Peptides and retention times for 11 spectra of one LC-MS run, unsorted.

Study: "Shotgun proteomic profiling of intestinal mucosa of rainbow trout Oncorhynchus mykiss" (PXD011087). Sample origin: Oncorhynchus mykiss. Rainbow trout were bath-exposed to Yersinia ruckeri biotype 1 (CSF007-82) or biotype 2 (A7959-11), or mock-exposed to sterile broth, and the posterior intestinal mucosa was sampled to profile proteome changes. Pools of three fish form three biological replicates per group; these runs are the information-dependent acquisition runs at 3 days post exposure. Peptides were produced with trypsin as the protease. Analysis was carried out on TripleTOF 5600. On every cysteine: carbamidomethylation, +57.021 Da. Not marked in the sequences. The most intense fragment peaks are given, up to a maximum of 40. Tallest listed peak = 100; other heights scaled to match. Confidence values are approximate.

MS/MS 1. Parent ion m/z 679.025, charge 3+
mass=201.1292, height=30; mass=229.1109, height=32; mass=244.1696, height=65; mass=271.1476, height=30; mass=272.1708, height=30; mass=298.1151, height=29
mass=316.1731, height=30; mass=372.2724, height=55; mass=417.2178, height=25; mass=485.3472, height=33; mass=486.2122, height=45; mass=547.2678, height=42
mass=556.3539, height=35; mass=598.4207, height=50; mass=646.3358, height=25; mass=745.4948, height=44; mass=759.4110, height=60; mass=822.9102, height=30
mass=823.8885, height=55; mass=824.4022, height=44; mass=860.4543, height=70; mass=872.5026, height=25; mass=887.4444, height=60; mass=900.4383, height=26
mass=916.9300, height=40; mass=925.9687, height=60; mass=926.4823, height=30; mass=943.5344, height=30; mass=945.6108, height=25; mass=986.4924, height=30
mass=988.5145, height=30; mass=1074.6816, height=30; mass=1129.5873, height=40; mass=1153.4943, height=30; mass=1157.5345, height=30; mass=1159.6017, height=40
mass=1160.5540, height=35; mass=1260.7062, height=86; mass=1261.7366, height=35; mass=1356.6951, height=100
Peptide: ALMAMEQGEESLFIIKPK
Confidence in the match: 0.99
Fragment ions:
1260.7062: y11
860.4543: y15(2+)
244.1696: y2
925.9687: y16(2+)
759.4110: y13(2+)
887.4444: b16-H2O(2+)
598.4207: y5
745.4948: y6
485.3472: y4
316.1731: b3
945.6108: y8
Retention time: 69.7 min

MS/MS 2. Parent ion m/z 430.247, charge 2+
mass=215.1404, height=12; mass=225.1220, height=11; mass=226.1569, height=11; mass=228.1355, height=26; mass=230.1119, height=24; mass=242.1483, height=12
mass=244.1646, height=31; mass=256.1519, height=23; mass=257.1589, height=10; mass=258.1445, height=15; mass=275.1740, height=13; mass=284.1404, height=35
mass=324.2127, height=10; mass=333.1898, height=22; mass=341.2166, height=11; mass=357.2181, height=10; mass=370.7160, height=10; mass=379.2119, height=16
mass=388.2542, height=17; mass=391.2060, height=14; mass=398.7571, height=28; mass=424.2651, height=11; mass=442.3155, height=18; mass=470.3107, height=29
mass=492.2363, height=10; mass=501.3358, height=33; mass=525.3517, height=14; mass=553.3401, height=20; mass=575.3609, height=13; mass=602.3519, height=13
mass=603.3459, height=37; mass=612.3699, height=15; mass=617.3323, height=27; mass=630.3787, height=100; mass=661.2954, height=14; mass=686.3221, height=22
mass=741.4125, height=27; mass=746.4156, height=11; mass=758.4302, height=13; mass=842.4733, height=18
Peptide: TQELLQK
Confidence in the match: 0.99
Fragment ions:
630.3787: y5
501.3358: y4
741.4125: y6-NH3
230.1119: b2
388.2542: y3
258.1445: y2-NH3
612.3699: y5-H2O
275.1740: y2
758.4302: y6
257.1589: y2-H2O
370.7160: y6-H2O(2+)
Retention time: 24.0 min

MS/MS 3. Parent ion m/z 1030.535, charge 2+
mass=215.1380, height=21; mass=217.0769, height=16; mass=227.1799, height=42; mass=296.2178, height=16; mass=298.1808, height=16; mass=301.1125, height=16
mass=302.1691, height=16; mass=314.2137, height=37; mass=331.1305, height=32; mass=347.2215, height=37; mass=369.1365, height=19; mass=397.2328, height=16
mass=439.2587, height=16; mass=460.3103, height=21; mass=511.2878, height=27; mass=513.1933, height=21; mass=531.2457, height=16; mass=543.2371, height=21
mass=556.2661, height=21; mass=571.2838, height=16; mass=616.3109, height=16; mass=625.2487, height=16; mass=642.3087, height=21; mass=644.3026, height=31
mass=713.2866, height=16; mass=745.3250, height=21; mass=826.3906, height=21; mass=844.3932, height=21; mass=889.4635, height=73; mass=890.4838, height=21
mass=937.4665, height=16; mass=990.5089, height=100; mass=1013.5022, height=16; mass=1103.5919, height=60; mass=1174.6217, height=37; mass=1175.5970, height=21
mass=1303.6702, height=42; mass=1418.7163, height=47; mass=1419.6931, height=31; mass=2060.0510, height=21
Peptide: LLSLTNDEALTGNEELTVK
Confidence in the match: 0.99
Fragment ions:
990.5089: y9
889.4635: y8
1103.5919: y10
1418.7163: y13
227.1799: b2
1303.6702: y12
1174.6217: y11
314.2137: b3
215.1380: internal LT
460.3103: y4
301.1125: internal GNE
302.1691: internal SLT
Retention time: 64.1 min

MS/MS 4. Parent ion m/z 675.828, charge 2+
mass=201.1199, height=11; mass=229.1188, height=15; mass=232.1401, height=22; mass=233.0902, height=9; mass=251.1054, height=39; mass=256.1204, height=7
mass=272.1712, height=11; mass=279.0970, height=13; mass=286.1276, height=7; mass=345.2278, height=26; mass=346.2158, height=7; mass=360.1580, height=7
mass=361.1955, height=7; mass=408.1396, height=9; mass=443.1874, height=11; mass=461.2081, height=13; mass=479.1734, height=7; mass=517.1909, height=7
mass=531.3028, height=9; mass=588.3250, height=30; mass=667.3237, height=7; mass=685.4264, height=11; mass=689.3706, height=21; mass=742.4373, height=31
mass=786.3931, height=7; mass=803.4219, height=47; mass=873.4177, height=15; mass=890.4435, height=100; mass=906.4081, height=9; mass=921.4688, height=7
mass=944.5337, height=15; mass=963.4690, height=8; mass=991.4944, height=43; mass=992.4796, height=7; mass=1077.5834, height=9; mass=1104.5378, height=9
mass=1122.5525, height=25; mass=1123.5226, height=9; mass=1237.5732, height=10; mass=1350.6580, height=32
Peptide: LDMTSNTGWIGR
Confidence in the match: 0.99
Fragment ions:
890.4435: y8
803.4219: y7
991.4944: y9
588.3250: y5
345.2278: y3
1122.5525: y10
232.1401: y2
689.3706: y6
873.4177: y8-NH3
229.1188: b2
461.2081: b4
201.1199: a2
443.1874: b4-H2O
1237.5732: y11
531.3028: y4
1104.5378: y10-H2O
667.3237: parent-NH3(2+)
786.3931: y7-NH3
360.1580: b3
Retention time: 53.5 min

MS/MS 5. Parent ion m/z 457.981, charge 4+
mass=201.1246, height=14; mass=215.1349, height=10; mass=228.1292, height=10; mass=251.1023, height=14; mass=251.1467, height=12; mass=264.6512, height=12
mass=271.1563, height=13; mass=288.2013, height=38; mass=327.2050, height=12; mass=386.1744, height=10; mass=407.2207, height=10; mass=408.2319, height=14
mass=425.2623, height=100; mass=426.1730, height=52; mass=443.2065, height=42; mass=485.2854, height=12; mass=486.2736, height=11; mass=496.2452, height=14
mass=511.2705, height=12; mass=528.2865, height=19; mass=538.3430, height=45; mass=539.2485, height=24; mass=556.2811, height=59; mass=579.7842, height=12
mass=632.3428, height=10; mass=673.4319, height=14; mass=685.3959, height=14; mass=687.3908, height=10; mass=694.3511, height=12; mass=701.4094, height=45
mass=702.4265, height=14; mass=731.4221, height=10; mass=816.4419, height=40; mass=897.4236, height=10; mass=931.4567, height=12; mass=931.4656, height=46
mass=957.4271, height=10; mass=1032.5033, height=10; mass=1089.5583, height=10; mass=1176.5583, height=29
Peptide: GNDRLPSGTDDYIHIR
Confidence in the match: 0.99
Fragment ions:
425.2623: y3
556.2811: b5
426.1730: b4-NH3
931.4656: y7
701.4094: y5
538.3430: y4
443.2065: b4
816.4419: y6
288.2013: y2
1176.5583: y10
539.2485: b5-NH3
528.2865: a5
408.2319: y3-NH3
579.7842: y10-H2O(2+)
386.1744: internal NDR
1032.5033: y8
Retention time: 44.5 min

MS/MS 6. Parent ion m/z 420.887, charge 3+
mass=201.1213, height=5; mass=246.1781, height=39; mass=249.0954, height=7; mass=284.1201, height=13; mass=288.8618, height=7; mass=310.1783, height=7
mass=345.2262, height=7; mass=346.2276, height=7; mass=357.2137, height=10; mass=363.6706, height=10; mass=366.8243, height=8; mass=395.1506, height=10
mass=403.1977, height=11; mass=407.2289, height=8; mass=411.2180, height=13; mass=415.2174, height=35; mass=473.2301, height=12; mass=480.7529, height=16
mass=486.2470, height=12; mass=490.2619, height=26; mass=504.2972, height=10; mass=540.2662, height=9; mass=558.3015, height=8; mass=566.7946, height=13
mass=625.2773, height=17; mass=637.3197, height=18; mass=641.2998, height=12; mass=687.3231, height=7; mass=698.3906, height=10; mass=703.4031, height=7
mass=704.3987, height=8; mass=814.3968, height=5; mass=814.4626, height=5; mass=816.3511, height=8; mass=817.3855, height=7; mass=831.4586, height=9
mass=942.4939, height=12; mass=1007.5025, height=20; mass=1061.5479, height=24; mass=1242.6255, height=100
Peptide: QATEQAKEEVK
Confidence in the match: 0.99
Fragment ions:
246.1781: y2
1061.5479: y9
480.7529: y8(2+)
566.7946: y10(2+)
284.1201: b3-NH3
942.4939: y8-H2O
357.2137: y3-H2O
831.4586: y7
407.2289: y7-H2O(2+)
703.4031: y6
Retention time: 12.1 min

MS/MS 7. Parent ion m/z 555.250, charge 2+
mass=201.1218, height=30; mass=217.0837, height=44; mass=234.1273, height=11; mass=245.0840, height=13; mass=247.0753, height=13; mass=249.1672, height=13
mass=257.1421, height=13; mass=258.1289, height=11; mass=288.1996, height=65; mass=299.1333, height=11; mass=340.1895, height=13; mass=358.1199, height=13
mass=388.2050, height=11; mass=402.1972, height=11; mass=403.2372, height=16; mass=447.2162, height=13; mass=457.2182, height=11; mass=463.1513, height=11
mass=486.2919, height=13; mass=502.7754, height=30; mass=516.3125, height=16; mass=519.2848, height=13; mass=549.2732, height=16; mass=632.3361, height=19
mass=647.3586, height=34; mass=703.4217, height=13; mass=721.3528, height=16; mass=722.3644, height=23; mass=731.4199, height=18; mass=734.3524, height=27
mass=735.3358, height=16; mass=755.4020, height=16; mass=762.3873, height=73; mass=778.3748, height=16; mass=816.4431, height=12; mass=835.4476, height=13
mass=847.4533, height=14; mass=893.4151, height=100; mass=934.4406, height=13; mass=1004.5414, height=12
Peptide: SEMDMLDIR
Confidence in the match: 0.99
Fragment ions:
893.4151: y7
762.3873: y6
288.1996: y2
217.0837: b2
647.3586: y5
516.3125: y4
403.2372: y3
447.2162: y7(2+)
247.0753: internal MD
463.1513: b4
Retention time: 55.9 min

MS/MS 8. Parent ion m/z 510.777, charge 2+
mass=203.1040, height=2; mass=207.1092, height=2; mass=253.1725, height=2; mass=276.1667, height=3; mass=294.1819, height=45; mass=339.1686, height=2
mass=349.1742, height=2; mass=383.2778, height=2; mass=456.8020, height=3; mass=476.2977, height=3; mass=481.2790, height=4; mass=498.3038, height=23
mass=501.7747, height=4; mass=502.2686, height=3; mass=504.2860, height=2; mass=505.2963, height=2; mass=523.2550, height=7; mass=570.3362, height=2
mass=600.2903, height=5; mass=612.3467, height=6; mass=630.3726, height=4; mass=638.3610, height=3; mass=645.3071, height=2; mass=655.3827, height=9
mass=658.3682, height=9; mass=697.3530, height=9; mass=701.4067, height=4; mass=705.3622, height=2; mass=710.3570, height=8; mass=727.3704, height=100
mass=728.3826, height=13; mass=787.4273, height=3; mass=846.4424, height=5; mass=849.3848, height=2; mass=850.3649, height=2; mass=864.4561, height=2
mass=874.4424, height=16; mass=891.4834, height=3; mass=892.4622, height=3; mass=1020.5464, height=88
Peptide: RLLDGGDFK
Confidence in the match: 0.99
Fragment ions:
727.3704: b7
1020.5464: parent
294.1819: y2
498.3038: b4
874.4424: b8
523.2550: y5
612.3467: b6
846.4424: y8-H2O
501.7747: parent-H2O(2+)
481.2790: b4-NH3
502.2686: parent-NH3(2+)
864.4561: y8
383.2778: b3
Retention time: 36.2 min

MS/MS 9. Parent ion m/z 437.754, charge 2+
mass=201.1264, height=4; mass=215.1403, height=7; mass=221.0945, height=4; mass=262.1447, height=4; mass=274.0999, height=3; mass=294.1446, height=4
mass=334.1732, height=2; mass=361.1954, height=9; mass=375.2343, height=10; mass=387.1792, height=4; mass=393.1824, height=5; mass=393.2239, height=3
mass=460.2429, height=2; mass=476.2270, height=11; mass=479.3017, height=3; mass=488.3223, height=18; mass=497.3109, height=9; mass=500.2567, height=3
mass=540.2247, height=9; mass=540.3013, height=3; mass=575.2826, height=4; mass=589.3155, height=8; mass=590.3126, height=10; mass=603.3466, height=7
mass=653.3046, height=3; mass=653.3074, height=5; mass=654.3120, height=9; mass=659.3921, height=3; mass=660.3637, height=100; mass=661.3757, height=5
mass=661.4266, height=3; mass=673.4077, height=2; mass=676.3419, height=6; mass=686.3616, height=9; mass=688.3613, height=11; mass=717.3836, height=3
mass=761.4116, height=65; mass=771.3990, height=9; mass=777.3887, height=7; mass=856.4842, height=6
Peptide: LTGDIISR
Confidence in the match: 0.99
Fragment ions:
660.3637: y6
761.4116: y7
488.3223: y4
375.2343: y3
215.1403: b2
603.3466: y5
Retention time: 34.2 min

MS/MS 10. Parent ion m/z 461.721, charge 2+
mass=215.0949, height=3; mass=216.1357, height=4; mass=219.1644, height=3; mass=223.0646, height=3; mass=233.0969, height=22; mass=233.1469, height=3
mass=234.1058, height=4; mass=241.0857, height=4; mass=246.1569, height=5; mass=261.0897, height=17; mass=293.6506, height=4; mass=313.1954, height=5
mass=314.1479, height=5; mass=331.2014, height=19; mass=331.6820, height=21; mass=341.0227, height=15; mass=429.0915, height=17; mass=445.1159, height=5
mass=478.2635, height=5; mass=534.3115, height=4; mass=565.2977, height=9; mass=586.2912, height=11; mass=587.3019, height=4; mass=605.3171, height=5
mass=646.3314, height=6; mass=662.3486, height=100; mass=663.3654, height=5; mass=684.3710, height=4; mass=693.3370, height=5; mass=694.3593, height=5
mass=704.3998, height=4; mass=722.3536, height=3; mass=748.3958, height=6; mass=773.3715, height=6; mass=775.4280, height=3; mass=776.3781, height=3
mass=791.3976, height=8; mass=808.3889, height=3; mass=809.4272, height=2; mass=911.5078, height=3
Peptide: MEPSFPSK
Confidence in the match: 0.99
Fragment ions:
662.3486: y6
233.0969: a2
331.6820: y6(2+)
331.2014: y3
261.0897: b2
565.2977: y5
791.3976: y7
773.3715: y7-H2O
478.2635: y4
216.1357: y2-H2O
Retention time: 33.9 min

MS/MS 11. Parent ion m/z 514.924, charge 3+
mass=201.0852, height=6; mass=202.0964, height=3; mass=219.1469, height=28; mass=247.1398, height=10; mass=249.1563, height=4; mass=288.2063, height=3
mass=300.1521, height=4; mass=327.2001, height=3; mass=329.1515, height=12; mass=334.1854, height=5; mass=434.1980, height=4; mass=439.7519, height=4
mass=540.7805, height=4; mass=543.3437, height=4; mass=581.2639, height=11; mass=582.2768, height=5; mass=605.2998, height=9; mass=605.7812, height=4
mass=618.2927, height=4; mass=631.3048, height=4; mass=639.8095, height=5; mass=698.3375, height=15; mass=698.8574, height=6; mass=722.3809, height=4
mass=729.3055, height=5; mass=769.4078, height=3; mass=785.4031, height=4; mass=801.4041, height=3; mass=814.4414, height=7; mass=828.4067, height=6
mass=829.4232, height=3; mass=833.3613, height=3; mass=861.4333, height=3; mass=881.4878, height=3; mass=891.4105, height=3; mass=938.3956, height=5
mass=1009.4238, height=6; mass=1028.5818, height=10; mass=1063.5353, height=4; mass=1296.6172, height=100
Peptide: FVSESDRDTFALR
Confidence in the match: 0.99
Fragment ions:
1296.6172: y11
219.1469: a2
698.3375: y12(2+)
247.1398: b2
605.2998: y10(2+)
639.8095: y11-H2O(2+)
439.7519: y7(2+)
540.7805: y9(2+)
722.3809: y6
1063.5353: y9-NH3
288.2063: y2
Retention time: 44.2 min